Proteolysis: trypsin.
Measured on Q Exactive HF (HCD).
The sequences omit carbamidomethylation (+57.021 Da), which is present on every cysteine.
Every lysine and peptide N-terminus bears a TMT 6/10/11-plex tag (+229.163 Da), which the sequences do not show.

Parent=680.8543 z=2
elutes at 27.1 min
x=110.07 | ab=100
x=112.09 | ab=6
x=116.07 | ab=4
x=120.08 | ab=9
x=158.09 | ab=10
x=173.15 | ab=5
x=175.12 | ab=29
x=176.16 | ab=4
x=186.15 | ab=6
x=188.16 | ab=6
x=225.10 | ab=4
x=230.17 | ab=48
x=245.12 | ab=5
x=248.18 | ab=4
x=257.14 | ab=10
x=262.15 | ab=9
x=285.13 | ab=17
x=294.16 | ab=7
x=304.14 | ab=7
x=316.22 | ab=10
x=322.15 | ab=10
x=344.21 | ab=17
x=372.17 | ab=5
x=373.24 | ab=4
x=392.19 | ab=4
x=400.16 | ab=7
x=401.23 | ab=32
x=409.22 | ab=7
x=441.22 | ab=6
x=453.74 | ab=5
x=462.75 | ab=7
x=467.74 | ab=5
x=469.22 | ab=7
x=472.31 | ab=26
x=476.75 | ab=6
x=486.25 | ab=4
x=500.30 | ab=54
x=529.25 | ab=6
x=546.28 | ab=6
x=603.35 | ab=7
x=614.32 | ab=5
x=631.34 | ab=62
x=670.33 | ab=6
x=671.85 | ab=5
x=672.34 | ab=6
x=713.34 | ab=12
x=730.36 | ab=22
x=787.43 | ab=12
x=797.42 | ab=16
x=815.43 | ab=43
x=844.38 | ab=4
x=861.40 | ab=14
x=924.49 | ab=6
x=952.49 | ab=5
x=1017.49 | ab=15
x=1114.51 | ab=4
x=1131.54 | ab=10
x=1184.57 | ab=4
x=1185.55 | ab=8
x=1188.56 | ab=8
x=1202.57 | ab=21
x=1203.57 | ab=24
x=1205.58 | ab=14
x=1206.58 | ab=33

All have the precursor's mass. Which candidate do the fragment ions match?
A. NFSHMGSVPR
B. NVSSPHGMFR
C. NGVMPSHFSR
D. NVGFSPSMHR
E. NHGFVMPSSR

Option: C; peptide: NGVMPSHFSR. The b and y ion matches total 4 for A, 3 for B, 14 for C, 5 for D and 4 for E.

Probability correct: 99%
Explained peaks: {"imm. H": 110.07, "imm. R-NH3": 112.09, "imm. F": 120.08, "y(1)-NH3": 158.09, "y(1)": 175.12, "int SH": 225.10, "tag ion": 230.17, "y(2)-NH3": 245.12, "int HF-CO": 257.14, "y(2)": 262.15, "int HF": 285.13, "int PSH-H2O": 304.14, "a(1)": 316.22, "int PSH": 322.15, "b(1)": 344.21, "int SHF": 372.17, "a(2)": 373.24, "y(3)-NH3": 392.19, "b(2)": 401.23, "y(3)": 409.22, "b(7)-H2O^2": 467.74, "int PSHF": 469.22, "a(3)": 472.31, "b(7)^2": 476.75, "b(3)": 500.30, "y(4)-NH3": 529.25, "y(4)": 546.28, "a(4)": 603.35, "b(4)-NH3": 614.32, "b(4)": 631.34, "precursor-H2O^2": 671.85, "precursor-NH3^2": 672.34, "y(6)-NH3": 713.34, "y(6)": 730.36, "a(6)": 787.43, "b(6)-H2O": 797.42, "b(6)": 815.43, "y(7)-NH3": 844.38, "y(7)": 861.40, "a(7)": 924.49, "b(7)": 952.49, "y(9)": 1017.49}